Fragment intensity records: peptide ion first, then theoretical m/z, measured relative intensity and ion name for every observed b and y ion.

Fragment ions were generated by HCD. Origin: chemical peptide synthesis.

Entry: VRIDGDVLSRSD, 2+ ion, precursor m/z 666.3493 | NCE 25
134.045=11 y1
221.077=6 y2
256.177=12 b2
484.288=98 b4
556.315=44 b10++
577.294=8 y5
599.831=67 b11++
616.815=7 y11++
656.336=98 b6
676.362=100 y6
755.405=7 b7
848.411=71 y8
868.489=10 b8
963.438=8 y9
1076.522=25 y10

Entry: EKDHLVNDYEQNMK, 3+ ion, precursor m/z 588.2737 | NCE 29
147.113=28 y1
258.145=3 b2
278.153=13 y2
312.161=6 b5++
361.695=3 b6++
392.196=22 y3
406.684=7 y6++
418.717=4 b7++
476.230=20 b8++
510.231=28 b4
520.255=47 y4
557.762=3 b9++
622.283=3 b10++
623.315=28 b5
649.297=100 y5
686.312=3 b11++
695.825=2 y11++
722.383=16 b6
753.338=4 y12++
812.361=62 y6
836.426=3 b7
927.388=36 y7
951.453=14 b8
1041.431=57 y8
1140.499=7 y9

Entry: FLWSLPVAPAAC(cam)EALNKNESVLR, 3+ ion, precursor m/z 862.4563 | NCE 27
175.119=1 y1
261.160=5 b2
288.203=1 y2
447.239=3 b3
474.303=1 y4
534.271=5 b4
572.328=1 y10++
603.346=1 y5
647.355=6 b5
717.389=1 y6
752.383=1 y13++
787.901=1 y14++
836.428=18 y15++
845.484=1 y7
871.946=10 y16++
921.481=3 y17++
959.527=2 y8
970.007=100 y18++
1026.549=6 y19++
1070.065=8 y20++
1072.611=1 y9
1143.648=1 y10
1163.105=5 y21++
1272.691=1 y11
1432.721=1 y12
1503.758=1 y13
1574.796=1 y14
1671.848=2 y15
1742.885=1 y16

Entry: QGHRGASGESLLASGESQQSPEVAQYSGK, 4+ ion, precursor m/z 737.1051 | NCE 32
147.113=8 y1
186.087=6 b2
204.134=10 y2
291.166=22 y3
440.705=7 b9++
454.230=30 y4
484.221=39 b10++
489.748=45 y9++
533.264=13 y10++
540.763=55 b11++
582.288=17 y5
597.293=63 y11++
597.305=63 b12++
632.823=42 b13++
653.325=38 y6
676.339=17 b14++
704.839=30 y13++
704.850=30 b15++
752.394=32 y7
769.371=28 b16++
812.887=14 b17++
876.917=14 b18++
881.436=15 y8
940.946=11 b19++
967.434=12 b10
978.489=100 y9
984.462=14 b20++
1065.521=30 y10
1080.518=14 b11
1193.580=18 y11
1193.602=18 b12

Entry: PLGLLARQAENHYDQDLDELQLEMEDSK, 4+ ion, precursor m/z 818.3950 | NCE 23
147.113=7 y1
211.144=8 b2
234.145=15 y2
349.172=11 y3
381.250=3 b4
426.194=3 y7++
478.214=11 y4
490.224=5 y8++
546.766=7 y9++
607.967=14 b16+++
609.255=29 y5
645.662=2 b17+++
684.004=39 b18+++
727.019=29 b19+++
738.297=58 y6
764.713=4 b20+++
789.905=5 b14++
807.400=11 b21+++
851.382=62 y7
853.934=8 b15++
911.448=18 b16++
967.990=20 b17++
979.440=29 y8
1025.503=45 b18++
1090.024=100 b19++
1092.524=11 y9
1146.566=26 b20++
1210.596=23 b21++
1221.567=4 y10
1267.138=2 b22++
1331.659=2 b23++
1336.594=4 y11

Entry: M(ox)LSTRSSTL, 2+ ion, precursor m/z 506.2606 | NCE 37
132.102=10 y1
261.127=11 b2
563.315=7 y5
664.362=21 y6
751.394=100 y7
864.479=18 y8